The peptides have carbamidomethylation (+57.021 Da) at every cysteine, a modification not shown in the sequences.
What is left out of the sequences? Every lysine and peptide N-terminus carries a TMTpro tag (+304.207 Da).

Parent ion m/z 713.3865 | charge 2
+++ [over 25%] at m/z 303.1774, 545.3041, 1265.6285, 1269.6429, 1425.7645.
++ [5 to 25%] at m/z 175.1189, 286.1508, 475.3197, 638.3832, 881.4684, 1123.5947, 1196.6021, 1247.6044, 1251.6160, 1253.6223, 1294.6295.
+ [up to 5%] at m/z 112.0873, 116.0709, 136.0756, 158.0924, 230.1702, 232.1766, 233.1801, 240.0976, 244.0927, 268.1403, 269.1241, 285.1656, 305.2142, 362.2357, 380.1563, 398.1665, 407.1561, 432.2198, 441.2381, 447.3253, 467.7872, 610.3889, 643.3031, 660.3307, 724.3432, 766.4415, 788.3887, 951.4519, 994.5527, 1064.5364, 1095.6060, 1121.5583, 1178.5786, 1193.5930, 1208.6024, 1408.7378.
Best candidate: GLYQDLEQR (secure, 99%)
Monoisotopic mass: 1424.7584 Da; Precursor mass error: +0.0 ppm; Share of listed intensity explained: 51%; Bonds covered: 8 of 8; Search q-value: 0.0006; Taxon: Python bivittatus; Precursor neutral mass: 1424.758 Da; Residues whose order the peaks leave open: none
Identified fragments:
ion	m/z
precursor	1425.7645
y4	545.3041
y2	303.1774
b5	881.4684
y1	175.1189
b2	475.3197
b7	1123.5947
b3	638.3832
y2-NH3	286.1508
b1	362.2357
b6	994.5527
y7	951.4519
b4	766.4415
y5	660.3307
immonium Y	136.0756
y8	1064.5364
a2	447.3253
y1-NH3	158.0924
int(YQD)	407.1561
y6	788.3887
y3	432.2198
intact tag	305.2142
y2-H2O	285.1656
immonium R-NH3	112.0873
y5-NH3	643.3031
a3	610.3889
a7	1095.6060

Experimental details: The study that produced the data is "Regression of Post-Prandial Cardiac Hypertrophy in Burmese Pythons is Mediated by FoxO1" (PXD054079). Species sampled: Python bivittatus. Sample details: material: heart ventricle tissue; mixed: pooled feeding timepoints (TMT multiplex). Enzyme used for proteolysis: trypsin. The mass spectrometer used for acquisition was Q Exactive HF-X. Fragments with a clear isotope pattern were recalculated as singly charged ions.